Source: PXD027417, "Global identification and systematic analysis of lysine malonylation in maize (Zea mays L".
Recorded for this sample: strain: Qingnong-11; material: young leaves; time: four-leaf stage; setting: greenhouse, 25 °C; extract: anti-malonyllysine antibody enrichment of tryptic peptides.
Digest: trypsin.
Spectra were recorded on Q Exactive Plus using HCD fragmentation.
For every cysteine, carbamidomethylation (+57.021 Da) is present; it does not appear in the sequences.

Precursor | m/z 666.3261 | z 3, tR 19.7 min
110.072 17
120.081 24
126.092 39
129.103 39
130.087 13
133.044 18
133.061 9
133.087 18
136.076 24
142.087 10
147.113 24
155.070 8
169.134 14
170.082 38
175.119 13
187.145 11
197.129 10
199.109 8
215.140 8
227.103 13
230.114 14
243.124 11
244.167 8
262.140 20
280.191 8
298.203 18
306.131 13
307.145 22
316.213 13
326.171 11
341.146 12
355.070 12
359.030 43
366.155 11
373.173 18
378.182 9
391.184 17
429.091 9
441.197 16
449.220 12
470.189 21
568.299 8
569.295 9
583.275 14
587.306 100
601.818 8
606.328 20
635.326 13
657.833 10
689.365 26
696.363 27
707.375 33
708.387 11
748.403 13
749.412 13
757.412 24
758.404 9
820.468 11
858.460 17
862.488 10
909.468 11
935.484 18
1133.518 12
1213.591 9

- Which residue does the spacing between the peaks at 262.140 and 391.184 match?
  Spacing 129.044 -> glutamate (E), residue mass 129.043.

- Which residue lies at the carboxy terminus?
  Lysine, i.e. K.

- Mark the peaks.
  147.113: y1 +K
262.140: y2 +D
391.184: y3 +E
587.306: y5 +PV
606.328: b6
707.375: b7 +T
935.484: b9 +ID
129.103: y1-H2O
130.087: y1-NH3
373.173: y3-H2O
569.295: y5-H2O
689.365: b7-H2O
326.171: int PVE
441.197: int PVED
120.081: F immonium
133.044: C(cam) immonium
708.387: b7 13C

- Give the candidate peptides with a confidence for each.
  KGSVSFTIDCTK[Malonyl]PVEDK
Match confidence: 99%

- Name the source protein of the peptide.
  60S ribosomal protein L22-2 (B6T1R0), residues 18 to 34; it is shared, with other genes numbering 1.

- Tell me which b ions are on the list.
  b6, b7 and b9.

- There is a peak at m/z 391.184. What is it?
  That peak, m/z 391.184, is y3: the last 3 residues (EDK), charge 1+.